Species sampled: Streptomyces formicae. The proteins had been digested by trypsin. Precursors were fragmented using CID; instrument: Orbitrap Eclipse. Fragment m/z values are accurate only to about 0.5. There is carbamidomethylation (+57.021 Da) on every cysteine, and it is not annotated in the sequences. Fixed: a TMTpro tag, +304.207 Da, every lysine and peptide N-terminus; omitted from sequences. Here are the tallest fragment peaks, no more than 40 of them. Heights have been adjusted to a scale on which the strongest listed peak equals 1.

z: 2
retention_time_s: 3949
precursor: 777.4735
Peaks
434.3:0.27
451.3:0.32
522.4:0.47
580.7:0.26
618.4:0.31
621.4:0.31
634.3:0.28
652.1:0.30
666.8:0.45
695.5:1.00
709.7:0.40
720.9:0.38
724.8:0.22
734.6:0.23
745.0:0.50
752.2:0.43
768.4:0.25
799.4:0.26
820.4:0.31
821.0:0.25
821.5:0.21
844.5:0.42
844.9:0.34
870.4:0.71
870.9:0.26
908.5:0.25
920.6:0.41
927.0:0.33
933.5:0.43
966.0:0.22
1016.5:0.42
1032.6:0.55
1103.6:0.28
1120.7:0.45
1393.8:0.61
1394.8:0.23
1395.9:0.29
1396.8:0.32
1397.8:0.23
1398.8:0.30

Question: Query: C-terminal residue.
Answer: K = lysine.

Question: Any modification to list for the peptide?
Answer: Negative.

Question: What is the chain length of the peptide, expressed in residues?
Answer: A total of 9 residues.

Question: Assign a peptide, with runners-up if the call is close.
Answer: {"ETVGEIVAK": 0.99}

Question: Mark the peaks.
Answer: y1 at 451.3 | y2 at 522.4 | y3 at 621.4 | y4 at 734.6 | y6 at 920.6 | y8 at 1120.7 | b1 at 434.3 | b3 at 634.3 | b5 at 820.4 | b6 at 933.5 | b7 at 1032.6 | b8 at 1103.6 | precursor-H2O^2+ at 768.4

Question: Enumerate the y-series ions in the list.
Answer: y1, y2, y3, y4, y6 and y8.

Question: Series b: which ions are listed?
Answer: b1, b3, b5, b6, b7 and b8.

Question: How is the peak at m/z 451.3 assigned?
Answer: m/z 451.3 represents y1, namely the last residue (K), charge 1+.

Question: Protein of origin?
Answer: DNA-binding protein HU 1 (KY5_3107c, A0A291Q9G9), residues 30 to 38.